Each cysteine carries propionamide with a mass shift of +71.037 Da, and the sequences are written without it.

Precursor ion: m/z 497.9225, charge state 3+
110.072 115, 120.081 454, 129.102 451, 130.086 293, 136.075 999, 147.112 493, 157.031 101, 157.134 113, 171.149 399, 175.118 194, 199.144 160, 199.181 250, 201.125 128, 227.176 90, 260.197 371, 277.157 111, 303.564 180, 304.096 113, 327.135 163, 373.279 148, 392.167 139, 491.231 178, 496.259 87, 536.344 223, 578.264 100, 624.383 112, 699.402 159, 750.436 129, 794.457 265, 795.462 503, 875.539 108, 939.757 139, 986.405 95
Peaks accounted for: 147.112 -> y1 +K, 260.197 -> y2 +L, 373.279 -> y3 +I, 536.344 -> y4 +Y, 699.402 -> y5 +Y, 392.167 -> b3 +M[+15.9949]PF, 491.231 -> b4 +V, 578.264 -> b5 +S, 129.102 -> y1-H2O, 130.086 -> y1-NH3, 199.181 -> internal IL-CO, 227.176 -> internal IL, 327.135 -> internal YY, 120.081 -> Imm-F, 136.075 -> Imm-Y
Putative peptide: M[+15.9949]PFVSTNYYILK
Estimated probability: 0.99
Other contenders: none
Mass error: -1.5 ppm | Intensity explained: 60% | Backbone bonds with an ion: 8 of 11 | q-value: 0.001 | Protein: Aminomethyltransferase, mitochondrial (AMT, P25285) | Residues: 386-397 | Taxon: Bos taurus | Precursor neutral mass: 1490.746 Da | Residues whose order the peaks leave open: M1-F3, T6-N7

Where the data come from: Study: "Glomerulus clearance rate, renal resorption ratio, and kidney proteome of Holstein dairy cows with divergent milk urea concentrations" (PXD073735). Source species: Bos taurus. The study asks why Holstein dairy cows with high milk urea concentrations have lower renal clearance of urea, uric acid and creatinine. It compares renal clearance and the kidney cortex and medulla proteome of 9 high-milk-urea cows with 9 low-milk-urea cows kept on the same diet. The proteins had been digested by trypsin. The instrument used was Q Exactive HF.